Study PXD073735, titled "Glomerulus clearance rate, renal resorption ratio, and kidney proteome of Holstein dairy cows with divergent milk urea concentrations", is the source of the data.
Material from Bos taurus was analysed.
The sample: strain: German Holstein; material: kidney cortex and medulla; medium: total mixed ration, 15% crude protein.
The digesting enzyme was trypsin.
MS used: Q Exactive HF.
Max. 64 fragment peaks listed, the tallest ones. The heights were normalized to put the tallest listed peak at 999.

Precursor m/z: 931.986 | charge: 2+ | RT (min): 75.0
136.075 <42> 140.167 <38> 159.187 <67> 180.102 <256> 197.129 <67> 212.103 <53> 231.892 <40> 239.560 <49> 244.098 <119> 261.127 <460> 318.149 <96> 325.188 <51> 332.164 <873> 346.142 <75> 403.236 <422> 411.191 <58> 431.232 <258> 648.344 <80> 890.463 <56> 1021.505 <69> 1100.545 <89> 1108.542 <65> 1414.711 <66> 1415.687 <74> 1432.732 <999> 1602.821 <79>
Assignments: PN internal 212.10 | b2 261.13 | b3 332.16 | a4 403.24 | b4 431.23 | y6 648.34 | y8 890.46 | y9 1021.51 | y10 1108.54 | y13-H2O 1414.71 | y13-NH3 1415.69 | y13 1432.73 | y15 1602.82
Best hit: LM[Oxidation]AVPNLSMLETVDSVK (good, 90%)
Monoisotopic mass: 1861.9529 Da
Cleavages seen: 7 of 16
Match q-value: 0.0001
Protein match: Pyridoxal phosphate homeostasis protein (PLPBP, Q3T0G5)
Organism: Bos taurus
Precursor neutral mass: 1861.957 Da
Residues whose order the peaks leave open: L1-M2, P5-L7, L10-E11, T12-K17